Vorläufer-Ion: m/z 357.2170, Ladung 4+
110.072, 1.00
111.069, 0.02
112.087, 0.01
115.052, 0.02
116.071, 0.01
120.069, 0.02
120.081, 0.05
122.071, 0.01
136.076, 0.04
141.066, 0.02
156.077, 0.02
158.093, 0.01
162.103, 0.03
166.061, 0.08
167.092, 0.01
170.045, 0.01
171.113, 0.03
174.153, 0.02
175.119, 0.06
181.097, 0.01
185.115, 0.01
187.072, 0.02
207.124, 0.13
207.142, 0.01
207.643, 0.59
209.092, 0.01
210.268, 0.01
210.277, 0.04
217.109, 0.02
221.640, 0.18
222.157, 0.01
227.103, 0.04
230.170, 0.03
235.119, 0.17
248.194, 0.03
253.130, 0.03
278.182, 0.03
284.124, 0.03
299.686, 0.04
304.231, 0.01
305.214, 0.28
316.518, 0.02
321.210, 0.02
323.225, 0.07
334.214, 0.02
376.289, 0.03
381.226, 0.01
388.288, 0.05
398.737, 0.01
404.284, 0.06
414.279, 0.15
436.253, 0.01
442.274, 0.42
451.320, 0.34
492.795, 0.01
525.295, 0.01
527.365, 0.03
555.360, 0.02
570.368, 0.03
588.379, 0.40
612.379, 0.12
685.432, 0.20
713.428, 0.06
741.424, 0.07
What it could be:
1. (+304.21)-HLGEPHK(+304.21) - 99%
PTMs: a TMTpro tag on the N-terminus and a TMTpro tag on K7
Chemical formula: C52[13C]14H106N14[15N]4O16
Calculated mass: 1424.8385 Da
Order not shown by the fragments: none
Peak identities:
110.072, 1.00 "immonium H"
111.069, 0.02 "none"
112.087, 0.01 "none"
115.052, 0.02 "none"
116.071, 0.01 "none"
120.069, 0.02 "none"
120.081, 0.05 "none"
122.071, 0.01 "none"
136.076, 0.04 "none"
141.066, 0.02 "none"
156.077, 0.02 "none"
158.093, 0.01 "none"
162.103, 0.03 "none"
166.061, 0.08 "none"
167.092, 0.01 "none"
170.045, 0.01 "none"
171.113, 0.03 "int(LG)"
174.153, 0.02 "none"
175.119, 0.06 "none"
181.097, 0.01 "none"
185.115, 0.01 "none"
187.072, 0.02 "int(GE)"
207.124, 0.13 "int(PH-CO)"
207.142, 0.01 "none"
207.643, 0.59 "none"
209.092, 0.01 "int(EP-H2O)"
210.268, 0.01 "none"
210.277, 0.04 "none"
217.109, 0.02 "none"
221.640, 0.18 "b1++"
222.157, 0.01 "none"
227.103, 0.04 "int(EP)"
230.170, 0.03 "none"
235.119, 0.17 "int(PH)"
248.194, 0.03 "none"
253.130, 0.03 "none"
278.182, 0.03 "b2++"
284.124, 0.03 "int(GEP)"
299.686, 0.04 "none"
304.231, 0.01 "none"
305.214, 0.28 "intact tag"
316.518, 0.02 "none"
321.210, 0.02 "none"
323.225, 0.07 "none"
334.214, 0.02 "none"
376.289, 0.03 "none"
381.226, 0.01 "none"
388.288, 0.05 "none"
398.737, 0.01 "y4-H2O++"
404.284, 0.06 "none"
414.279, 0.15 "a1"
436.253, 0.01 "y5++"
442.274, 0.42 "b1"
451.320, 0.34 "y1"
492.795, 0.01 "y6++"
525.295, 0.01 "none"
527.365, 0.03 "a2"
555.360, 0.02 "b2"
570.368, 0.03 "y2-H2O"
588.379, 0.40 "y2"
612.379, 0.12 "b3"
685.432, 0.20 "y3"
713.428, 0.06 "precursor++"
741.424, 0.07 "b4"

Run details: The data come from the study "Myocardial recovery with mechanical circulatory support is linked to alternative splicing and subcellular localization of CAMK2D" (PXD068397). Sample source (organism): Homo sapiens. The protease used was trypsin. These spectra were measured on Q Exactive HF-X. Note that fragments of known charge are reported as if singly charged.